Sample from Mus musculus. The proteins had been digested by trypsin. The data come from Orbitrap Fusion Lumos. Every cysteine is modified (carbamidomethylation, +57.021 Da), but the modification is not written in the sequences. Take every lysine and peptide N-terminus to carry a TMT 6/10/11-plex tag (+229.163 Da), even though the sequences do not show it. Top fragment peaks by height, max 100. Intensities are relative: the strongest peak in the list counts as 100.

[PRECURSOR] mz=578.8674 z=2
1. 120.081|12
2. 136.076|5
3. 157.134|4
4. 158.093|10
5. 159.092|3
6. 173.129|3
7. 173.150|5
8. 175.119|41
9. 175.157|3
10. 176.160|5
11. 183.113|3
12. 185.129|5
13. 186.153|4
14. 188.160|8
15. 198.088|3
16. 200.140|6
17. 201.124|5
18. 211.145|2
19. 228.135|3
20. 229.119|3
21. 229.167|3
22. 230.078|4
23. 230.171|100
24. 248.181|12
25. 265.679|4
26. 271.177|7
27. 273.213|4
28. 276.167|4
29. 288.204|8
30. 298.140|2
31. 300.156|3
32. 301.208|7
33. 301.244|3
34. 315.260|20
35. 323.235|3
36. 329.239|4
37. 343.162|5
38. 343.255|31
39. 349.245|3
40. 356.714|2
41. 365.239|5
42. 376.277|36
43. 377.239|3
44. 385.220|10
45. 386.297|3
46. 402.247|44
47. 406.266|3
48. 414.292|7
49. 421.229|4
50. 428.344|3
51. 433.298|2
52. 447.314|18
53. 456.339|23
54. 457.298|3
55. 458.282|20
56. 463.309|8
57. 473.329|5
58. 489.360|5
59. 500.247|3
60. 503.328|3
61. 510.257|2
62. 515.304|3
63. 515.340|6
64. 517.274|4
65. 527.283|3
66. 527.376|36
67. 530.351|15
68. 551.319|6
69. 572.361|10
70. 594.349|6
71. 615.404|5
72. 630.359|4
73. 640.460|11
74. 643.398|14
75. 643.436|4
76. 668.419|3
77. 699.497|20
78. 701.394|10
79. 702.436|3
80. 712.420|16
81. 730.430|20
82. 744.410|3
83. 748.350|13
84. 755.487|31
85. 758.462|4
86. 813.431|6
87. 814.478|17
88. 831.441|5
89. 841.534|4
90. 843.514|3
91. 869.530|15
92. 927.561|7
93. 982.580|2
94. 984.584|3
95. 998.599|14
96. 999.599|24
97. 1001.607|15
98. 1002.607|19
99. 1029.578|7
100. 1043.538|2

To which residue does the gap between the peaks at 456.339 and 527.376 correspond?
The gap is 71.037, which matches alanine (A), residue mass 71.037.

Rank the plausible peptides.
1. LLAIDNIR [very high]

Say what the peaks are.
m/z 158.093: y1-NH3
m/z 175.119: y1
m/z 230.171: intact tag
m/z 271.177: y2-NH3
m/z 288.204: y2
m/z 300.156: int(AID)
m/z 315.260: a1
m/z 343.162: int(IDN)
m/z 343.255: b1
m/z 385.220: y3-NH3
m/z 402.247: y3
m/z 428.344: a2
m/z 456.339: b2
m/z 500.247: y4-NH3
m/z 517.274: y4
m/z 527.376: b3
m/z 630.359: y5
m/z 640.460: b4
m/z 701.394: y6
m/z 755.487: b5
m/z 814.478: y7
m/z 841.534: a6
m/z 869.530: b6

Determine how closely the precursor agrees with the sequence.
Error +2.1 ppm vs. calculated m/z 578.8662.

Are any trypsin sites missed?
Missed sites: 0.

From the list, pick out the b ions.
b1, b2, b3, b4, b5 and b6.